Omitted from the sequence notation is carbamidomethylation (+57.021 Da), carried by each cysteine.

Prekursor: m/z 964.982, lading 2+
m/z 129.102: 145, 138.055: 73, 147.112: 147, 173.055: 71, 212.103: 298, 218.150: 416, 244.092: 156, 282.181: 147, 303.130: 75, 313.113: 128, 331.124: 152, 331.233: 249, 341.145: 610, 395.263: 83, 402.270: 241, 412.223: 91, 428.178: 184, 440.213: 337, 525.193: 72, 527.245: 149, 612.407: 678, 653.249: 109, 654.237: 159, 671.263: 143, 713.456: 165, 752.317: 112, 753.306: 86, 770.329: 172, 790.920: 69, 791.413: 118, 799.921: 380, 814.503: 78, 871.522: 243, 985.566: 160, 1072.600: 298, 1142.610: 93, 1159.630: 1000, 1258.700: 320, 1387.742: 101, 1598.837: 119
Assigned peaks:
y1	147.11
y2	218.15
y3	331.23
y4	402.27
y6	612.41
y7	713.46
y8	814.50
y9	871.52
y10	985.57
y11	1072.60
y12	1159.63
y13	1258.70
y14	1387.74
y16	1598.84
y16^2	799.92
b2	173.06
b3	244.09
b4	331.12
b5	428.18
b7	671.26
b8	770.33
y1-18	129.10
y12-17	1142.61
y16-18^2	790.92
y16-17^2	791.41
b4-18	313.11
b6-17	525.19
b7-18	653.25
b7-17	654.24
b8-18	752.32
b8-17	753.31
a4	303.13
PN internal	212.10
PLA internal	282.18
PNE internal	341.15
PLAI internal	395.26
PNEV internal	440.21
PNEVS internal	527.25
Leading candidate: N[Deamidated]GASPNEVSSNGTTPLAIAK, probability 98%
Modifications: deamidation on N1 | Intensity explained: 98% | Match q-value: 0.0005 | From protein: Ankyrin-1 (Ank1, Q02357)

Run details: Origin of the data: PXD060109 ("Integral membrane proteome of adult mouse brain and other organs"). The sample was taken from Mus musculus. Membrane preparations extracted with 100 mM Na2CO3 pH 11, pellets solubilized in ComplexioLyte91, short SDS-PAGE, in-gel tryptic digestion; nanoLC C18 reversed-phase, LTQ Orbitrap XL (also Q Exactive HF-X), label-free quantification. Sample conditions: genotype: wild type; material: lung; extract: integral membrane fraction (carbonate-extracted); time: adult. The digestion used trypsin.